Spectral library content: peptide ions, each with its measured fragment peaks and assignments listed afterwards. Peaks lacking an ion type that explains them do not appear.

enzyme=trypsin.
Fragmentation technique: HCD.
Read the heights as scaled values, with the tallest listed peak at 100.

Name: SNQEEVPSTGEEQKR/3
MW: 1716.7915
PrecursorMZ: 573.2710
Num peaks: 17
102.054 3 imm(E)
175.118 13 y1
185.056 7 b2-NH3
202.082 11 b2
288.119 51 int(TGE)
313.113 6 b3-NH3
424.221 6 y7++
467.730 7 y8++
516.259 100 y9++
565.793 15 y10++
621.306 7 y11-H2O++
694.831 11 y12++
749.866 9 y13-H2O++
750.359 10 y13-NH3++
847.433 12 y7
934.455 14 y8
1031.513 43 y9
Est. probability: 99%